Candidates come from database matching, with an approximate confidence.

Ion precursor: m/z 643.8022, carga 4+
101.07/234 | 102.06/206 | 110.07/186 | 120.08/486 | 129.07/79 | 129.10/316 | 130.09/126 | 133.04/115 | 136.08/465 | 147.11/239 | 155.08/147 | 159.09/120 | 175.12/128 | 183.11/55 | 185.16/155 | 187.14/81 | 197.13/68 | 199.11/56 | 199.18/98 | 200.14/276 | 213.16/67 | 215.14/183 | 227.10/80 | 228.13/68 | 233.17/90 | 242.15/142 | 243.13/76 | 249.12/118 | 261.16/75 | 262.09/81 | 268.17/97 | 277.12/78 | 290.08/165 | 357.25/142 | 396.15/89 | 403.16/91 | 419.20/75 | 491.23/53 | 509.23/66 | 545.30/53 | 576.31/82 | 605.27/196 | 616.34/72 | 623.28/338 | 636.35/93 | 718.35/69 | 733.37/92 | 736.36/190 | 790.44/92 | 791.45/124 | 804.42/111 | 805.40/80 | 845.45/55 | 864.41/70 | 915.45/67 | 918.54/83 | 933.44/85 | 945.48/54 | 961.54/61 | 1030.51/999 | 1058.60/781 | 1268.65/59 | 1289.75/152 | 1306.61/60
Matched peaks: 147.11 = y1; 733.37 = y6; 804.42 = y7; 933.44 = y8; 1030.51 = y9; 1306.61 = y11; 396.15 = b3; 509.23 = b4; 623.28 = b5; 736.36 = b6; 864.41 = b7; 129.10 = y1-18; 130.09 = y1-17; 915.45 = y8-18; 491.23 = b4-18; 605.27 = b5-18; 718.35 = b6-18; 102.06 = a1; 403.16 = internal C(+57.02)EI; 101.07 = imm. Q; 110.07 = imm. H; 120.08 = imm. F; 133.04 = imm. C(cam)
Peptide call: EEHLNIQC(+57.02)EIFEPEAAEEEKK
Reliability: confident, 99%
Intensity explained: 47%; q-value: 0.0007; From protein: Fetuin B (fetub, E7FE90); Position in protein: 246-266; Species: Danio rerio

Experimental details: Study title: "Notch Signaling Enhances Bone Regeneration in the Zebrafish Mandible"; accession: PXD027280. The specimen is from Danio rerio. Experimental condition: material: regenerating mandible tissue. The digesting enzyme was trypsin. MS instrument: Q Exactive HF. Fragments with a clear isotope pattern were recalculated as singly charged ions.